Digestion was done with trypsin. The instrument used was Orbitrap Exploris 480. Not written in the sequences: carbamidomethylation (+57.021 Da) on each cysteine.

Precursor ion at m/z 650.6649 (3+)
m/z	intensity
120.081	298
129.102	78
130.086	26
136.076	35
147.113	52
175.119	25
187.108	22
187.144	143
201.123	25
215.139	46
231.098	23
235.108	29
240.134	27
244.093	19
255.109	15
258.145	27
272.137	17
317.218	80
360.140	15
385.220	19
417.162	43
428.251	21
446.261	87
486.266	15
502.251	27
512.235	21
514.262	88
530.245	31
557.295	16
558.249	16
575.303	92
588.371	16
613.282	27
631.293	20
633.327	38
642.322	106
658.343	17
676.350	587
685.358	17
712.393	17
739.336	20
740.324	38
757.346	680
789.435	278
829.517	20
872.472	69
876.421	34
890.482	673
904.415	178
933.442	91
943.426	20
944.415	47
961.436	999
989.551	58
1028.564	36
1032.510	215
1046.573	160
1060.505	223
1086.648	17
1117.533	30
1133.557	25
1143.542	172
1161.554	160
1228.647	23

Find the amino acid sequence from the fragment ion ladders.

From precursor m/z 650.6649 and charge 3+, the neutral mass comes to 1948.973 Da.

y series (read from the C-terminus; start 19.018, water plus a proton):
y1 147.113: +128.095 = K
y3 317.218: +170.105 = a gap, perhaps A + V, or G + L/I
y4 446.261: +129.043 = E
y5 575.303: +129.042 = E
y6 676.350: +101.047 = T
y7 789.435: +113.085 = L/I
y8 890.482: +101.047 = T
y9 989.551: +99.069 = V
y10 1046.573: +57.022 = G
Interval from the last y ion to the full peptide (MH+): 903.41 = a gap, not read here

b ions in order from the N-terminus, measured from a proton (1.007):
b2 272.137: +271.130 = a gap, perhaps D + R
b3 385.220: +113.083 = L/I
b4 514.262: +129.042 = E
b5 642.322: +128.060 = Q
b6 757.346: +115.024 = D
b7 904.415: +147.069 = F
b8 961.436: +57.021 = G
b9 1060.505: +99.069 = V
b10 1161.554: +101.049 = T

These singly charged ions give only part of the sequence: (271.130 Da)LEQDFGVTLTEE(170.105 Da)K. Mass does not tell L from I, so L stands for either.

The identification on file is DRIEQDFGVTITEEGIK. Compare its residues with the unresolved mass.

271.130 Da is DR, whose residues add up to 271.128.
170.105 Da is GI, whose residues add up to 170.106.
Total: 1948.974 Da calculated, 1948.973 Da from the precursor.

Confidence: confident, 99%
Assignments: 147.113 y1 | 317.218 y3 | 446.261 y4 | 575.303 y5 | 676.350 y6 | 789.435 y7 | 890.482 y8 | 989.551 y9 | 1046.573 y10 | 272.137 b2 | 385.220 b3 | 514.262 b4 | 642.322 b5 | 757.346 b6 | 904.415 b7 | 961.436 b8 | 1060.505 b9 | 1161.554 b10 | 129.102 y1-H2O | 130.086 y1-NH3 | 428.251 y4-H2O | 557.295 y5-H2O | 658.343 y6-H2O | 872.472 y8-H2O | 1028.564 y10-H2O | 255.109 b2-NH3 | 739.336 b6-H2O | 740.324 b6-NH3 | 943.426 b8-H2O | 944.415 b8-NH3 | 1143.542 b10-H2O | 486.266 a4 | 876.421 a7 | 933.442 a8 | 1032.510 a9 | 1133.557 a10 | 187.144 internal-TI-CO | 201.123 internal-VT | 215.139 internal-TI | 231.098 internal-TE | 240.134 internal-GVT-H2O | 244.093 internal-QD | 258.145 internal-GVT | 360.140 internal-TEE | 417.162 internal-TEEG | 120.081 F immonium